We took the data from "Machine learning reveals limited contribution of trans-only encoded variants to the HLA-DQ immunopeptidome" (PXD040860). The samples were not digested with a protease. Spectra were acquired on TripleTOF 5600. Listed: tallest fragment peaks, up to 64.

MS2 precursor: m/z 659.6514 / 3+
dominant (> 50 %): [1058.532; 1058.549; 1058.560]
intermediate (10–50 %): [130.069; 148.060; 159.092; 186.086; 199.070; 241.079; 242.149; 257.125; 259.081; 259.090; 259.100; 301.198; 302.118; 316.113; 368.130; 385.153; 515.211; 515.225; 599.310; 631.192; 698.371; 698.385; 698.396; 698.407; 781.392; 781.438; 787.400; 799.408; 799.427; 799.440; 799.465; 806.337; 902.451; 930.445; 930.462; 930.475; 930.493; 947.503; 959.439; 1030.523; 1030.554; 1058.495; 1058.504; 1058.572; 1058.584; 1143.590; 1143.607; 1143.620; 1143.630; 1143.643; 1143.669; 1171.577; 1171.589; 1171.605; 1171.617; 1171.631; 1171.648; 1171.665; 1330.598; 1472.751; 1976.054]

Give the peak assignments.
1058.532 is b9 | 148.060 is y1 | 159.092 is imm(W) | 316.113 is y3-NH3 | 259.090 is y2-NH3 | 799.427 is b7 | 1171.617 is b10 | 698.385 is b6 | 257.125 is internal AGQ | 930.445 is y16-H2O^2 | 930.475 is b8 | 806.337 is y7 | 1143.620 is a10 | 781.438 is b7-H2O | 599.310 is b5 | 787.400 is b13^2 | 1472.751 is b12

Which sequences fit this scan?
VDDRLVTMQIWDTAGQE
ID confidence: high

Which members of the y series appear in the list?
y1 and y7.